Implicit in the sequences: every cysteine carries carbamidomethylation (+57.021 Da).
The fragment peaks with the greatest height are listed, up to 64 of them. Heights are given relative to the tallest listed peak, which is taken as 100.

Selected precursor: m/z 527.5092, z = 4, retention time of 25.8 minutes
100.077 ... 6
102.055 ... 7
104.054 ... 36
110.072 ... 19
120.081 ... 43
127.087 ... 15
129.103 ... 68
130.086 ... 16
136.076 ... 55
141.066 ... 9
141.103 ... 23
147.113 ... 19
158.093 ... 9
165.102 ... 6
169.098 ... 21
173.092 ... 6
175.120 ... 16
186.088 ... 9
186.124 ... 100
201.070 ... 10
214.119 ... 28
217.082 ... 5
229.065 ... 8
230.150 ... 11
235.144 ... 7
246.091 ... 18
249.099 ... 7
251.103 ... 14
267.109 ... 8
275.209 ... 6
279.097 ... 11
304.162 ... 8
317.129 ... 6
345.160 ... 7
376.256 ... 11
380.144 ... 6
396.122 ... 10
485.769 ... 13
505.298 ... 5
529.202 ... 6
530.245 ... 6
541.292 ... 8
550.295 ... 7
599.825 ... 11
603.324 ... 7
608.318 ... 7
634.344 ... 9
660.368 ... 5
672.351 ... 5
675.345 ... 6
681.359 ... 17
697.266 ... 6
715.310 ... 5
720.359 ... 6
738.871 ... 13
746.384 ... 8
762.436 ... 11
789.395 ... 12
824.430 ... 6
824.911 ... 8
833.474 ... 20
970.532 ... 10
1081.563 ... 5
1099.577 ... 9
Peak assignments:
- Imm-E, 102.055
- Imm-M, 104.054
- Imm-H, 110.072
- y1-H2O, 129.103
- y1-NH3, 130.086
- Imm-Y, 136.076
- y1, 147.113
- internal NA-CO, 158.093
- internal AT, 173.092
- internal NA, 186.088
- a2, 186.124
- b2, 214.119
- internal TD, 217.082
- internal TK, 230.150
- internal MN, 246.091
- internal EH-H2O, 249.099
- internal DY-CO, 251.103
- internal EH, 267.109
- y2, 275.209
- internal DY, 279.097
- internal MNA, 317.129
- b3, 345.160
- y3, 376.256
- internal TDY, 380.144
- y8^2+, 485.769
- y4, 505.298
- b5, 530.245
- y9-H2O^2+, 541.292
- y9^2+, 550.295
- y10^2+, 599.825
- y5, 634.344
- y11-H2O^2+, 672.351
- y11^2+, 681.359
- y12^2+, 738.871
- y6, 762.436
- y13^2+, 789.395
- y14^2+, 824.911
- y7, 833.474
- y8, 970.532
- y9-H2O, 1081.563
- y9, 1099.577
Possible peptides: {"NVMNATDYVEHAKEETKK": 0.99}
Molecular formula: C89H143N25O32S; Calculated monoisotopic mass: 2106.0052 Da; Mass error: +1.2 ppm; Source protein: Syntaxin-2 (STX2, P32856); Residues: 235-252; Measured neutral mass: 2106.008 Da; Residues whose order the peaks leave open: N1-V2

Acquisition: Organism: Homo sapiens. Sample details: material: ejaculated spermatozoa. Digested with trypsin. The method of fragmentation was HCD.